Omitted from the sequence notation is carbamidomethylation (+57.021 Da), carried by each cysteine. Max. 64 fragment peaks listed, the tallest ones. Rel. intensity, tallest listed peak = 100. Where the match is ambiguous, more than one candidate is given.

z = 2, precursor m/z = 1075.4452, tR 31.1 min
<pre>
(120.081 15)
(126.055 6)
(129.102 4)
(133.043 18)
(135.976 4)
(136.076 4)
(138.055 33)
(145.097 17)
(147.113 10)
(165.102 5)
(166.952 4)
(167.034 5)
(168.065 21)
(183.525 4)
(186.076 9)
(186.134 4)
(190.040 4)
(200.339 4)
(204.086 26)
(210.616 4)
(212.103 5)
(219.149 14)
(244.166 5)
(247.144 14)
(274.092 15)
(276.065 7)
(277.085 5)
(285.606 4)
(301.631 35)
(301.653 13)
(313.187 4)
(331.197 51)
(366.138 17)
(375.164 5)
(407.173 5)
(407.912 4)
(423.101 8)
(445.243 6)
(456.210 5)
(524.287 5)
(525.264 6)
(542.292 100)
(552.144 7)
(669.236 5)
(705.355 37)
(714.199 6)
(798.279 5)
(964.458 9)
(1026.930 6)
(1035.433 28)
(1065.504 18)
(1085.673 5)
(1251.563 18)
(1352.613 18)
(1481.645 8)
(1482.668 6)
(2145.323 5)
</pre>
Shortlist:
* VFCDM(ox)ETGETCVYPNPSK 99%
Mods: oxidation on M5
Elemental formula: C90H136N22O33S3
Share of listed intensity explained: 57%
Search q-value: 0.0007
Annotation:
* 542.292 = y5
* 331.197 = y3
* 705.355 = y6
* 1065.504 = y9
* 1251.563 = y11
* 133.043 = Imm-C(cam)
* 1352.613 = y12
* 120.081 = Imm-F
* 247.144 = b2
* 219.149 = a2
* 147.113 = y1
* 964.458 = y8
* 1481.645 = y13
* 423.101 = CDM(ox) internal
* 552.144 = CDM(ox)E internal
* 276.065 = CD internal
* 525.264 = y5-NH3
* 445.243 = y4
* 212.103 = PN internal
* 407.173 = b3
* 669.236 = b5
* 375.164 = YPN internal
* 524.287 = y5-H2O
* 277.085 = M(ox)E internal
* 798.279 = b6
* 136.076 = Imm-Y
* 313.187 = y3-H2O
* 129.102 = y1-H2O

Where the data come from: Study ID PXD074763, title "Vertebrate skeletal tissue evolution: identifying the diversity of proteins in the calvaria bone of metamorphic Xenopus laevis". This sample is of Xenopus laevis origin. Digestion of the proteins employed trypsin. Fragmentation was carried out by HCD, with Q Exactive HF-X as the instrument.